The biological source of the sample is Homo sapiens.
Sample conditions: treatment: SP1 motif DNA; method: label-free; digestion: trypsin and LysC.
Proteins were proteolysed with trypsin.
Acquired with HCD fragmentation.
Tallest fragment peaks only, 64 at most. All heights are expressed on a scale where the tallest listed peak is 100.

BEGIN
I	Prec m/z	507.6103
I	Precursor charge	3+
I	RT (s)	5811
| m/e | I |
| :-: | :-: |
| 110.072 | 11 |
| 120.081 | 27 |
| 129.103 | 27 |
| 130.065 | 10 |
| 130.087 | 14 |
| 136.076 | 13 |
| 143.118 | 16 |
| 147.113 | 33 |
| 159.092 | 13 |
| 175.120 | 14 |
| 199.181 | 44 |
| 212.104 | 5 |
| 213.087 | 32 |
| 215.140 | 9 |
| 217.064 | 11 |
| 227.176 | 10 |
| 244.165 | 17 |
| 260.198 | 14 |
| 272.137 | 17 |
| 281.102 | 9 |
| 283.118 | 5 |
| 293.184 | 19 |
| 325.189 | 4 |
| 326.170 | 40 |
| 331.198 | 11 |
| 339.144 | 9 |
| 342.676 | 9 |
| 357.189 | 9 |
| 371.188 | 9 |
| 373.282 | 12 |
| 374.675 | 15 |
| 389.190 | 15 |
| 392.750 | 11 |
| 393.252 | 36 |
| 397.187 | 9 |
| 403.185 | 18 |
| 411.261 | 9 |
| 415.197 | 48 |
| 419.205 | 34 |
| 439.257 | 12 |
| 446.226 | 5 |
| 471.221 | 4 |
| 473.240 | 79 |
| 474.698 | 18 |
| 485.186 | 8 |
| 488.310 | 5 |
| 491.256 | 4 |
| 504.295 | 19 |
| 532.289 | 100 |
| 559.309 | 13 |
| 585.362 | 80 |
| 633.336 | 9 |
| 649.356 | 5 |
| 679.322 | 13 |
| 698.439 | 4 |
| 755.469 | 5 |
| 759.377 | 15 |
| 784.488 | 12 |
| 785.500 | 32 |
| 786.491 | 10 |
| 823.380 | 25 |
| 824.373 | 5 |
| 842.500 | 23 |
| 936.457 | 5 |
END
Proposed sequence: RDFLM[+15.9949]SGLPDLLK, 0.99
Precursor mass error: +1.5 ppm; Explained intensity: 49%; Bond coverage: 11 of 12; Precursor neutral mass: 1519.809 Da; Order taken from the database: R1-D2
Peaks accounted for: F immonium 120.081, y(1)-H2O 129.103, y(1)-NH3 130.087, y(1) 147.113, y(2) 260.198, b(2) 272.137, y(5)++ 293.184, internal LPD 326.170, y(3) 373.282, b(6)-H2O++ 374.675, b(7)-H2O++ 403.185, b(3) 419.205, internal LPDL 439.257, y(4) 488.310, a(4) 504.295, b(4) 532.289, y(5) 585.362, b(5) 679.322, y(6) 698.439, y(7) 755.469, b(7)-CH4SO 759.377, b(7) 823.380, y(8) 842.500, b(8) 936.457